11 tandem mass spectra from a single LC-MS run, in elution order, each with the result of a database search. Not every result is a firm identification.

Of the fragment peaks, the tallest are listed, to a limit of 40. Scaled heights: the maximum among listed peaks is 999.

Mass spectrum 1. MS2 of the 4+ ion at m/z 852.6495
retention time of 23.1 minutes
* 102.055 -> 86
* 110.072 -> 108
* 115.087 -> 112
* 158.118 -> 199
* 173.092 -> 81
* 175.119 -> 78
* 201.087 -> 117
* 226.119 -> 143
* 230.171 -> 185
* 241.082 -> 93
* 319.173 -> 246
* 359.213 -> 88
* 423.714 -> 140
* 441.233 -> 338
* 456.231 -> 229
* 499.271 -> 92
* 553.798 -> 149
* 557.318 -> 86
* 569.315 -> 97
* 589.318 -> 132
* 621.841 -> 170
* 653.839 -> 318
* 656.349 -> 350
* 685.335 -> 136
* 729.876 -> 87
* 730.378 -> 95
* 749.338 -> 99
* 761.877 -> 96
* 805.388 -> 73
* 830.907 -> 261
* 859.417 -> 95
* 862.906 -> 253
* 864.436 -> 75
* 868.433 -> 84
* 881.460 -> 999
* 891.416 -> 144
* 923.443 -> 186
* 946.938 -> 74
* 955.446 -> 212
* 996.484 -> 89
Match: (+229.16)-EM(+15.99)QDK(+229.16)AESESDGQAEETADPQSLHSGR isolated at M+1 (0.99)
Monoisotopic mass: 3405.5632 Da; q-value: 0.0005; Neutral mass: 3406.569 Da (M+1 peak)
Peak assignments:
- y8, 881.460
- y6, 656.349
- y8++, 441.233
- b7++, 653.839
- b11++, 862.906
- y3, 319.173
- y4, 456.231
- b13++, 955.446
- cleaved tag, 230.171
- b5++, 553.798
- b12++, 891.416
- internal PQ, 226.119
- b4-CH4SO, 685.335
- b6++, 589.318
- internal AE, 201.087
- imm H, 110.072
- b4, 749.338
- y5, 569.315
- b9++, 761.877
- y9, 996.484
- b1, 359.213
- imm E, 102.055
- internal TA, 173.092
- y1, 175.119
- y8-NH3, 864.436
- b13-NH3++, 946.938
- b10++, 805.388

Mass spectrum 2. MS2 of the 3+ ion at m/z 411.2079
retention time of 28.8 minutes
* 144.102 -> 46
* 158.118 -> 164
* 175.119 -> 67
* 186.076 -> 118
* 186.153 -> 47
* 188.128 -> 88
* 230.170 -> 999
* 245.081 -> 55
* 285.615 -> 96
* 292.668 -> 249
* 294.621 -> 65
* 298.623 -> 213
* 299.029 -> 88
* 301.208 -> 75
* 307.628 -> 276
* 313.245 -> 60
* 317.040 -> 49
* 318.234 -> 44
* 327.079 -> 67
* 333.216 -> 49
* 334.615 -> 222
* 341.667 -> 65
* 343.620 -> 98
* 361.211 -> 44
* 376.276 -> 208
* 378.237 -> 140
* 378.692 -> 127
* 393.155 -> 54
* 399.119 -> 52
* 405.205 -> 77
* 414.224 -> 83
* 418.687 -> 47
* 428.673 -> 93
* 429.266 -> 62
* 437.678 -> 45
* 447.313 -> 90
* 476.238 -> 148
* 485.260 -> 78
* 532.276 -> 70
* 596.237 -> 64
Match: (+229.16)-MDGDVAK(+229.16), carrying a calcium ion in place of two protons (+37.947 Da) at an undetermined site (0.90)
Neutral mass: 1230.602 Da
Peak assignments:
- cleaved tag, 230.170
- y1, 376.276
- b2, 476.238
- y5++, 378.692
- y2, 447.313
- precursor-H2O+++, 405.205
- y4-NH3++, 341.667
- a1, 333.216
- b1, 361.211

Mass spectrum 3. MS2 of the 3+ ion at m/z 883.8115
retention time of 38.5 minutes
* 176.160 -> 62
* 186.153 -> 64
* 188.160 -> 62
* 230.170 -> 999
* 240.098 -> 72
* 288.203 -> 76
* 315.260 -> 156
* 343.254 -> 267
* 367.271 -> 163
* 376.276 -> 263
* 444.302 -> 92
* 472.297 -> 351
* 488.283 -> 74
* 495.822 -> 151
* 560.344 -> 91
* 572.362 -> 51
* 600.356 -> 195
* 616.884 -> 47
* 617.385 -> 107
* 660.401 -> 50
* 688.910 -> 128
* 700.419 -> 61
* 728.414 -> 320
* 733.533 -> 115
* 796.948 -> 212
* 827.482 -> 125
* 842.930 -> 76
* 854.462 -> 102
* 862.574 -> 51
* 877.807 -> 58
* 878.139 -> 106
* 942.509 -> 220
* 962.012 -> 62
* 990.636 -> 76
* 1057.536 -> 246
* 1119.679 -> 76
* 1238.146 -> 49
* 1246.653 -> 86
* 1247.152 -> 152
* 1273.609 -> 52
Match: (+229.16)-LEQQVDDSEGSLEQEK(+229.16)K(+229.16) (0.75) / something else (0.25)
Neutral mass: 2648.413 Da
Peak assignments:
- cleaved tag, 230.170
- b2, 472.297
- b4, 728.414
- b1, 343.254
- y1, 376.276
- b7, 1057.536
- b6, 942.509
- y10++, 796.948
- b3, 600.356
- y2++, 367.271
- a1, 315.260
- y4++, 495.822
- y8++, 688.910
- b5, 827.482
- y2, 733.533
- precursor-NH3+++, 878.139
- y11++, 854.462
- a2, 444.302
- y5++, 560.344
- y4, 990.636
- y5, 1119.679
- a4, 700.419
- precursor-H2O+++, 877.807
- b9, 1273.609
- y3, 862.574
- a3, 572.362
- y7++, 660.401
- y6++, 616.884

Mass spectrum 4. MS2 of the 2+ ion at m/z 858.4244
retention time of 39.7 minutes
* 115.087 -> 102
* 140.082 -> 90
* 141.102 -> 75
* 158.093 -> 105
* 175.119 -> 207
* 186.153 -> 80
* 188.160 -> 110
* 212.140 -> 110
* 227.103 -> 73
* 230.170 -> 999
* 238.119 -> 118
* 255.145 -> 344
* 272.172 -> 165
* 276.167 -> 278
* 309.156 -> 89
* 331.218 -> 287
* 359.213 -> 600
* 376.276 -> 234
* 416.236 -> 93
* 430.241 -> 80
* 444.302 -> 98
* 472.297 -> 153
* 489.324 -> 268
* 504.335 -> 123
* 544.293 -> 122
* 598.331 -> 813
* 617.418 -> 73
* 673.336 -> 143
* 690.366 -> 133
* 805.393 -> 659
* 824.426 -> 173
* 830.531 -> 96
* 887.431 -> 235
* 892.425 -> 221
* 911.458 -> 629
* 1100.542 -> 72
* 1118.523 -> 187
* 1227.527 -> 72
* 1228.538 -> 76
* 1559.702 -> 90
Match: (+229.16)-ELW(+31.99)DSPEPASAPR (0.90)
Monoisotopic mass: 1714.8365 Da; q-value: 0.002; Neutral mass: 1714.834 Da
Peak assignments:
- cleaved tag, 230.170
- y6, 598.331
- b4, 805.393
- y9, 911.458
- b1, 359.213
- y2-NH3, 255.145
- a1, 331.218
- b5, 892.425
- y1, 175.119
- b7, 1118.523
- y8, 824.426
- y2, 272.172
- b2, 472.297
- b3, 690.366
- y1-NH3, 158.093
- a2, 444.302
- y4, 430.241
- y11-NH3 isotope, 1228.538
- internal PE, 227.103
- y11-NH3, 1227.527

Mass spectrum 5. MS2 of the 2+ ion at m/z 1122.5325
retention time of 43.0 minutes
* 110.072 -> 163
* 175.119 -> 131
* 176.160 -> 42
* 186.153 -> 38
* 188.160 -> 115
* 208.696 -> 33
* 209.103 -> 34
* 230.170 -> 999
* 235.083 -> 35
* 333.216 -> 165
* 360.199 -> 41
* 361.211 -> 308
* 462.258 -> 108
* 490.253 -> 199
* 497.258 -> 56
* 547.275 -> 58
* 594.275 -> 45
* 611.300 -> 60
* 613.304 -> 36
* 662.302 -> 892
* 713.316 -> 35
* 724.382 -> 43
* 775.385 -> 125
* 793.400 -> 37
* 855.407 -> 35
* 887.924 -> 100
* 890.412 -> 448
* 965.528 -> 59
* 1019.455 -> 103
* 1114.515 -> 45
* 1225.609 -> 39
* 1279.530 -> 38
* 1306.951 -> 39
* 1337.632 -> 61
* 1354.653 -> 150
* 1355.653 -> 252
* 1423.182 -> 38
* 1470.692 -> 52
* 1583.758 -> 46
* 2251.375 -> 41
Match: (+229.16)-MEGDLN(+0.98)EMEIQLNHANR (0.99)
Monoisotopic mass: 2243.0514 Da; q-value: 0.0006; Neutral mass: 2243.050 Da
Peak assignments:
- cleaved tag, 230.170
- b4, 662.302
- b6, 890.412
- b1, 361.211
- b2, 490.253
- a1, 333.216
- imm H, 110.072
- y11, 1354.653
- y1, 175.119
- b5, 775.385
- a2, 462.258
- b7, 1019.455
- y11-NH3, 1337.632
- y5, 611.300
- y8, 965.528
- b3, 547.275
- y4, 497.258
- y5-NH3, 594.275
- y6, 724.382
- y3, 360.199
- y10, 1225.609
- b9, 1279.530
- y10++, 613.304
- internal HA, 209.103

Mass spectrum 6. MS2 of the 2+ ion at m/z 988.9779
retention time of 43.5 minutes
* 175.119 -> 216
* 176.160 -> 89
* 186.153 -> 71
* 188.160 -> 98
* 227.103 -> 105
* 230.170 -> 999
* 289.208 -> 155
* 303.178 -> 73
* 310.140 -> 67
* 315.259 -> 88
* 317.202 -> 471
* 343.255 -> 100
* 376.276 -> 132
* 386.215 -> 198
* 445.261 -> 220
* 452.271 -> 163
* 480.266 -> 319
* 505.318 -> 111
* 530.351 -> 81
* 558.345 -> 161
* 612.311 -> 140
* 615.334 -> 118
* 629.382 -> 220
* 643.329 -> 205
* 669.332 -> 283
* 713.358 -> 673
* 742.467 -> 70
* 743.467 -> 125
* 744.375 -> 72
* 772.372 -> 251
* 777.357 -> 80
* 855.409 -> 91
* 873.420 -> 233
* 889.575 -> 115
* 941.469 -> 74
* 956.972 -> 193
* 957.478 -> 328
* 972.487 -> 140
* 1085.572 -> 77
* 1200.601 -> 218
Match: (+229.16)-SYYETVLDTPEM(+15.99)QR (0.90) / (+229.16)-SYYETVLDTP(+15.99)EMQR (0.10)
The fragments leave the site open.
Monoisotopic mass: 1975.9400 Da; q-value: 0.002; Neutral mass: 1975.941 Da
Peak assignments (top candidate):
- cleaved tag, 230.170
- y6-CH4SO, 713.358
- b1, 317.202
- b2, 480.266
- b4, 772.372
- b5, 873.420
- b8, 1200.601
- y1, 175.119
- b3, 643.329
- y3-CH4SO, 386.215
- a2, 452.271
- a1, 289.208
- b6, 972.487
- y5-CH4SO, 612.311
- a3, 615.334
- b5-H2O, 855.409
- y6, 777.357
- b7, 1085.572
- y8-CH4SO, 941.469
- y2, 303.178
- a4, 744.375

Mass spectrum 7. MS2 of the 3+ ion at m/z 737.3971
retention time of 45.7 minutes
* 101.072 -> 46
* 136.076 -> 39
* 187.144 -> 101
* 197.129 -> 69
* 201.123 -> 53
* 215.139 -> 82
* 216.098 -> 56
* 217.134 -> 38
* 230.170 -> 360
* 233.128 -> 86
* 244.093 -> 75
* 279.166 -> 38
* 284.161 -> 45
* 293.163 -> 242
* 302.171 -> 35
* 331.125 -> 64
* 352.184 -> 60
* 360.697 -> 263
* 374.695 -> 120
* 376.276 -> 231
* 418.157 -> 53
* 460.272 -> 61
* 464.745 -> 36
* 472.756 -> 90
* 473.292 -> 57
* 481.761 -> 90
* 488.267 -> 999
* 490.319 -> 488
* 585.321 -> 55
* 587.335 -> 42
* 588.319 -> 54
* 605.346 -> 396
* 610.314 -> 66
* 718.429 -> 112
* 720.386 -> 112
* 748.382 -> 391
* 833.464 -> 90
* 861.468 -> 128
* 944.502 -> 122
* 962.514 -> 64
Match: (+229.16)-SGNPYITLSSQDIN(+0.98)NK(+229.16) (0.99)
Monoisotopic mass: 2209.1632 Da; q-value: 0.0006; Neutral mass: 2209.169 Da
Peak assignments:
- b3, 488.267
- y2, 490.319
- y3, 605.346
- b5, 748.382
- cleaved tag, 230.170
- y1, 376.276
- b6, 861.468
- b7-H2O, 944.502
- y4, 718.429
- a5, 720.386
- internal IT-CO, 187.144
- y5, 833.464
- internal IT, 215.139
- internal QD, 244.093
- internal IT-H2O, 197.129
- internal SQD, 331.125
- b7, 962.514
- a3, 460.272
- y2-NH3, 473.292
- internal SQ, 216.098
- b4, 585.321
- y3-NH3, 588.319
- internal SSQD, 418.157
- internal LS, 201.123
- imm Q, 101.072
- internal TLS-H2O, 284.161
- y3-H2O, 587.335
- imm Y, 136.076
- internal TLS, 302.171

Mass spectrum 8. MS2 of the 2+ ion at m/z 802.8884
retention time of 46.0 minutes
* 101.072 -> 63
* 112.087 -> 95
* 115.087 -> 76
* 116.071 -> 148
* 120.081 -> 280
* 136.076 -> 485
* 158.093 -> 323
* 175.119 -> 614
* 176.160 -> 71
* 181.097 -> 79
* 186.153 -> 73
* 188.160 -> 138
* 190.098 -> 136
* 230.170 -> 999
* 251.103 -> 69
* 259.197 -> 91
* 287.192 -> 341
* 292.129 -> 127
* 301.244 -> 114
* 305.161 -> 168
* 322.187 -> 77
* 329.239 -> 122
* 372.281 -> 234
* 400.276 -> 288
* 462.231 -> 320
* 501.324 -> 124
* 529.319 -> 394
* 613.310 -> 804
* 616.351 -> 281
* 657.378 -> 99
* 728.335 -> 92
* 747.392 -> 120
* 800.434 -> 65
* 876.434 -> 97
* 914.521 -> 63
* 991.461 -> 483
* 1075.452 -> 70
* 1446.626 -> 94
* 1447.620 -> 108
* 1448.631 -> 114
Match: (+229.16)-GLESMEDYQFR isolated at M+1 (0.99)
Monoisotopic mass: 1602.7551 Da; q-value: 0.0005; Neutral mass: 1603.762 Da (M+1 peak)
Peak assignments:
- cleaved tag, 230.170
- y4, 613.310
- y1, 175.119
- imm Y, 136.076
- b7, 991.461
- b3, 529.319
- b1, 287.192
- y1-NH3, 158.093
- b2, 400.276
- b4, 616.351
- imm F, 120.081
- a2, 372.281
- y2-NH3, 305.161
- internal YQ, 292.129
- a3, 501.324
- b5, 747.392
- b6, 876.434
- imm R-NH3, 112.087
- y5, 728.335
- a1, 259.197
- y2, 322.187
- y8, 1075.452
- imm Q, 101.072

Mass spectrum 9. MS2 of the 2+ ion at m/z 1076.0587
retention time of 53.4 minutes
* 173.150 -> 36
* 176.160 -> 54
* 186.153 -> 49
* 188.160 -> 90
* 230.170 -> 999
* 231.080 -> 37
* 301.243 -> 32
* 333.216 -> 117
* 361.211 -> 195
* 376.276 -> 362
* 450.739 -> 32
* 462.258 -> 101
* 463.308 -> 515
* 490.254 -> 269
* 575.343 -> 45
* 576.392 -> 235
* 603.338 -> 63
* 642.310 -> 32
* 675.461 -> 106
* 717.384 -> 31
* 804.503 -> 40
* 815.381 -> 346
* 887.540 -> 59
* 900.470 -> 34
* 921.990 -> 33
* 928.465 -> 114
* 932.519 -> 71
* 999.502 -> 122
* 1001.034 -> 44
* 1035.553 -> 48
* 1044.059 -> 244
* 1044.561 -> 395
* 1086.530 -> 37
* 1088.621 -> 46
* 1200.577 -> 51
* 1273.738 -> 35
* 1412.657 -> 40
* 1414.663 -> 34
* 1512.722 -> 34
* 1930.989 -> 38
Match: (+229.16)-MEIDD(-18.01)LASNM(+15.99)EVISK(+229.16) (0.55) / (+229.16)-MEID(-18.01)DLASNM(+15.99)EVISK(+229.16) (0.35)
The fragments leave the site open.
Neutral mass: 2150.103 Da
Peak assignments (top candidate):
- cleaved tag, 230.170
- y2, 463.308
- precursor-CH4SO++ isotope, 1044.561
- y1, 376.276
- b5, 815.381
- b2, 490.254
- precursor-CH4SO++, 1044.059
- y3, 576.392
- b1, 361.211
- b7, 999.502
- a1, 333.216
- b6, 928.465
- y4, 675.461
- a2, 462.258
- b3, 603.338
- y6-CH4SO, 887.540
- b9, 1200.577
- y8-CH4SO, 1088.621
- a3, 575.343
- b11-CH4SO, 1412.657
- y5, 804.503
- b8, 1086.530
- a6, 900.470
- y11++, 717.384

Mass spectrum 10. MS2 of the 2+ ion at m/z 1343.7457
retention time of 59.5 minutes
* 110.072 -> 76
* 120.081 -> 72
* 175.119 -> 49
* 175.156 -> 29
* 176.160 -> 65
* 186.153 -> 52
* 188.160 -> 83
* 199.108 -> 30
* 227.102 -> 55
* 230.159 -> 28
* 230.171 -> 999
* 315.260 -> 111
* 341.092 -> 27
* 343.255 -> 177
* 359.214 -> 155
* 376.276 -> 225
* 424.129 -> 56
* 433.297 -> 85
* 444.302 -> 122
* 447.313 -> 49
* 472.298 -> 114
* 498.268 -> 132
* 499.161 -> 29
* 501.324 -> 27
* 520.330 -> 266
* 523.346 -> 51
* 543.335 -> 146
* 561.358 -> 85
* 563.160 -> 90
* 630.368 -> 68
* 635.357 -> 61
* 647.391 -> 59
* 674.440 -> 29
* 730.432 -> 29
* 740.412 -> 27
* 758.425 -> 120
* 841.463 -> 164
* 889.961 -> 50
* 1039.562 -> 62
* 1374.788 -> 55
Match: (+229.16)-LTGPAGDLTLNSYLGFSIDSGK(+229.16) isolated at M+2 (0.90)
Monoisotopic mass: 2683.4474 Da; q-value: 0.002; Neutral mass: 2685.477 Da (M+2 peak)
Peak assignments:
- cleaved tag, 230.171
- y3, 520.330
- y1, 376.276
- b1, 343.255
- b7, 841.463
- b2, 444.302
- a1, 315.260
- y2, 433.297
- imm F, 120.081
- y8, 1039.562
- y4, 635.357
- y5-H2O, 730.432
- b3, 501.324

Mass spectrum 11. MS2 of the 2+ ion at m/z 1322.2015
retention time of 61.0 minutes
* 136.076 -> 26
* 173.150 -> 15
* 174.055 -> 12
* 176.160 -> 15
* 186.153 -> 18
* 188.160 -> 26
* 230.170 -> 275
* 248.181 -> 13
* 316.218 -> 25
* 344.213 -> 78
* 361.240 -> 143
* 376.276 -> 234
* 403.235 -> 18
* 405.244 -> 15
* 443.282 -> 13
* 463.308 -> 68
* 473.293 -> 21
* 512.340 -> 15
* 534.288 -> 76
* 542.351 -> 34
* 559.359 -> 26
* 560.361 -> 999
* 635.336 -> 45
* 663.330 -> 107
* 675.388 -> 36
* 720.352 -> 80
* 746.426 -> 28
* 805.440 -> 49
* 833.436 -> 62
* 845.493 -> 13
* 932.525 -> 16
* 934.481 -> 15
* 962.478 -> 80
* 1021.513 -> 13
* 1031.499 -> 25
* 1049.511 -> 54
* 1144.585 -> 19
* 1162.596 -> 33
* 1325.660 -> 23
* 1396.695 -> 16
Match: (+229.16)-NW(+3.99)EGLESLYATLTSVADPSK(+229.16) (0.90)
Monoisotopic mass: 2642.3845 Da; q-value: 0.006; Neutral mass: 2642.388 Da
Peak assignments:
- y3, 560.361
- cleaved tag, 230.170
- y1, 376.276
- b3, 663.330
- b4, 720.352
- b6, 962.478
- b1, 344.213
- b2, 534.288
- y2, 463.308
- b5, 833.436
- b7, 1049.511
- a5, 805.440
- a3, 635.336
- y4, 675.388
- y3-H2O, 542.351
- b8, 1162.596
- y5, 746.426
- imm Y, 136.076
- b7-H2O, 1031.499
- a1, 316.218
- b9, 1325.660
- b8-H2O, 1144.585
- b10, 1396.695
- y7, 932.525
- a6, 934.481
- y6, 845.493
- a7, 1021.513

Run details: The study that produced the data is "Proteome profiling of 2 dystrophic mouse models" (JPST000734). Taxon: Mus musculus. Experimental condition: strain: C57BL/6 background; material: tibialis anterior muscle; health: mixed: healthy and Duchenne muscular dystrophy models; multiplexed genotypes: wild type, mdx, mdx52 (3 mice each); fraction: IEF fraction 23. Enzymatic digestion was performed using trypsin. Fragmentation was carried out by HCD, with Q Exactive as the instrument.